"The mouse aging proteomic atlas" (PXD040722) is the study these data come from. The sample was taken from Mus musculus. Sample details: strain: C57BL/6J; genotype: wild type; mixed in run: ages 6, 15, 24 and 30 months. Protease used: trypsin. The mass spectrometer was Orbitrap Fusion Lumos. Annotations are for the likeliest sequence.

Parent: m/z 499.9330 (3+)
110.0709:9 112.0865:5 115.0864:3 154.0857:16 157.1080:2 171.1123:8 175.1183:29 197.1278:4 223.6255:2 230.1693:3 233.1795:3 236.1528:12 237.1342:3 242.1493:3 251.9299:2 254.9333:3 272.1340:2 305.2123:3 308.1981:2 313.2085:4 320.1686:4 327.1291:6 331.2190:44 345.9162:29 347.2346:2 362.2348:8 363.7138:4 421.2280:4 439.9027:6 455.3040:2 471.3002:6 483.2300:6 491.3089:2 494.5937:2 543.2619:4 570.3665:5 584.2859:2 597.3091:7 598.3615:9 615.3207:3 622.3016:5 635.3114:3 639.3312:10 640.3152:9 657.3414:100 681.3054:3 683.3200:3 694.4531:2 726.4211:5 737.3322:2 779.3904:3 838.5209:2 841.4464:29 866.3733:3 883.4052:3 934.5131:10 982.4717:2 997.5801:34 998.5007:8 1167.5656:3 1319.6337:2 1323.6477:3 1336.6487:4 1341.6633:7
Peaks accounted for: 657.3414 y5, 331.2190 y2, 175.1183 y1, 841.4464 b5, 639.3312 y5-H2O, 640.3152 y5-NH3, 110.0709 H immonium, 598.3615 b3, 362.2348 b1, 483.2300 int. PNDR, 471.3002 a2, 327.1291 int. DPN, 570.3665 a3, 112.0865 R-NH3 immonium, 726.4211 b4, 421.2280 b5 2+, 320.1686 y5-H2O 2+, 543.2619 y4-NH3, 313.2085 y2-H2O, 363.7138 b4 2+, 305.2123 intact tag, 883.4052 y7-NH3, 1167.5656 b8, 237.1342 int. HV, 982.4717 y8-NH3, 584.2859 b8 2+, 157.1080 y1-H2O, 223.6255 y3 2+, 272.1340 y4-NH3 2+
Putative peptide: [TMTpro]-GHVQDPNDRR, probability 99%
Chemical formula: C55[13C]7H101N21[15N]2O20 | Theoretical neutral mass: 1496.7769 Da | Error: +0.2 ppm | Explained intensity: 61% | Backbone bonds with an ion: 7 of 9 | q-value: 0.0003 | From protein: N-alpha-acetyltransferase 25, NatB auxiliary subunit (Naa25, Q8BWZ3) | Protein positions: 5-14 | Organism: Mus musculus | Measured neutral mass: 1496.777 Da | Residues the ladder does not order: H2-V3, P6-N7